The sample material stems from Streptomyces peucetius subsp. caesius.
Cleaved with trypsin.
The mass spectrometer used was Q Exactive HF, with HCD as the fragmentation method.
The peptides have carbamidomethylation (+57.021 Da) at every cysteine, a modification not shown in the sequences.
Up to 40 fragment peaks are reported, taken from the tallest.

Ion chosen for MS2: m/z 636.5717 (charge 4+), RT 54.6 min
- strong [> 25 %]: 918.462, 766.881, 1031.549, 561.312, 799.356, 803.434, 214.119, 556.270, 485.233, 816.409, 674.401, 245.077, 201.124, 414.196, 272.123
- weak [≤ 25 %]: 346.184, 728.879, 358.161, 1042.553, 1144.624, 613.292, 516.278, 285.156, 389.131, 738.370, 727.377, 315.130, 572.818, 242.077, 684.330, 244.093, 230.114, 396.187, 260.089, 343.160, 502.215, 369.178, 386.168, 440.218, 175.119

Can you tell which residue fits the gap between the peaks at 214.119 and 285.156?
Taking the difference yields 71.037, in agreement with alanine (A), residue mass 71.037.

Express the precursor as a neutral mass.
That works out to 2542.258 Da: (m/z − 1.00728) × 4.

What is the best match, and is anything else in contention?
AAAAEAAGADIVGSDELIDEISKGNR
Confidence in the match: confident, 99%
Also possible: -

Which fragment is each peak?
175.12 [y1]; 201.12 [internal IS]; 214.12 [b3]; 242.08 [internal GSD-H2O]; 244.09 [internal GAD]; 245.08 [internal DE]; 260.09 [internal GSD]; 272.12 [internal AAE]; 285.16 [b4]; 315.13 [internal AGAD]; 343.16 [internal AAAE]; 346.18 [y3]; 358.16 [internal DEL]; 389.13 [internal GSDE]; 396.19 [b5-H2O]; 414.20 [b5]; 485.23 [b6]; 516.28 [y9^2]; 556.27 [b7]; 561.31 [y5]; 572.82 [y10^2]; 613.29 [b8]; 674.40 [y6]; 684.33 [b9]; 738.37 [y13^2]; 766.88 [y14^2]; 799.36 [b10]; 803.43 [y7]; 816.41 [y15^2]; 918.46 [y8]; 1031.55 [y9]; 1144.62 [y10]

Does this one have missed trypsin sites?
The missed-cleavage count is 1, with no cut after K23.